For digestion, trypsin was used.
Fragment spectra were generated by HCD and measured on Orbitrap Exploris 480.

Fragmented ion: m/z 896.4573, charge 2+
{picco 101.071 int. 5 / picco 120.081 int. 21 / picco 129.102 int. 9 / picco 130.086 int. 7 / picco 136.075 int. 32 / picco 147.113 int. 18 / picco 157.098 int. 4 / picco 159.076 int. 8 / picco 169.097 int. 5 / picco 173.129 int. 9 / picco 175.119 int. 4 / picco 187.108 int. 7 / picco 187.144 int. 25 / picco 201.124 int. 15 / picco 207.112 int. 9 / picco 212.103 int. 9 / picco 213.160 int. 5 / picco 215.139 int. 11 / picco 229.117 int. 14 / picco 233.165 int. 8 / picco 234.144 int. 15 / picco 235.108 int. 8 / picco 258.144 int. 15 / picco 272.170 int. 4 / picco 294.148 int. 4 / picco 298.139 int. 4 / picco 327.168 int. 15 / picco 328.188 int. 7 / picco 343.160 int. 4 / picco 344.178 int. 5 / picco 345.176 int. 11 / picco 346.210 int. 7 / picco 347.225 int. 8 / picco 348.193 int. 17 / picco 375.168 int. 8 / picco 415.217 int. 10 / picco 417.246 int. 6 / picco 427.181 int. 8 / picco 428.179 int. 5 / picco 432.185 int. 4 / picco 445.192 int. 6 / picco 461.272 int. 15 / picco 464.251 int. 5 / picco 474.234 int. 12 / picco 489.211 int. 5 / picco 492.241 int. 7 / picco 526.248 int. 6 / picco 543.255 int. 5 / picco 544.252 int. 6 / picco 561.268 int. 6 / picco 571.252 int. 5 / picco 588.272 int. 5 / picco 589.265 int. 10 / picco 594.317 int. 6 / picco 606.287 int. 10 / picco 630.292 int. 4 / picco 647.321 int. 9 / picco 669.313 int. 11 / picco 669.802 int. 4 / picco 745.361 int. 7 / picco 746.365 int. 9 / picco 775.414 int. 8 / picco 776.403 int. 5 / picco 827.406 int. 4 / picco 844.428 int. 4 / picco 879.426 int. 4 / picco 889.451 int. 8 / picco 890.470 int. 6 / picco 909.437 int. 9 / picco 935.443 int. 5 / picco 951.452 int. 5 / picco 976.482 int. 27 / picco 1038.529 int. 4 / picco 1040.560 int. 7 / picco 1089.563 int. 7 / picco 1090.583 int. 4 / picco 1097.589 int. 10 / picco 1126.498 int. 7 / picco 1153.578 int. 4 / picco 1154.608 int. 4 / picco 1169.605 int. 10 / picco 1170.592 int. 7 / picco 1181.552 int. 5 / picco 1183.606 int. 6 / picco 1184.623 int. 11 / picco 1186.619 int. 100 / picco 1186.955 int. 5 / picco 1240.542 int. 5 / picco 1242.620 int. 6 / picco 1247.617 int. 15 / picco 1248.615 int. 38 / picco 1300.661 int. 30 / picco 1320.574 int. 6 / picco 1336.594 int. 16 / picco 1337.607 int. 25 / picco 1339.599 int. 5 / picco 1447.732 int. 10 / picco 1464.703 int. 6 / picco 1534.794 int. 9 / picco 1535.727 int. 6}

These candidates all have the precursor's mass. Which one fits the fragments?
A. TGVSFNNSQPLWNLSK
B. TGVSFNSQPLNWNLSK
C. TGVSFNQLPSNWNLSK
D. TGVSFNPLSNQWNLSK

D

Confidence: 99%
Peak assignments:
mz,ion
101.071,Q immonium
120.081,F immonium
129.102,y1-H2O
130.086,y1-NH3
147.113,y1
159.076,b2
234.144,y2
258.144,b3
327.168,b4-H2O
345.176,b4
347.225,y3
461.272,y4
464.251,a5
474.234,b5-H2O
492.241,b5
588.272,b6-H2O
589.265,b6-NH3
606.287,b6
775.414,y6
889.451,y7
976.482,y8
1089.563,y9
1186.619,y10
1300.661,y11
1447.732,y12
Further peaks fit a co-eluting peptide: TIEAMQAVIDNYPNSEYVDDAQAK (3+), giving b2 215.139, b3 344.178, y3 346.210, b4 415.217, y4 417.246, y7 746.365, y12 1336.594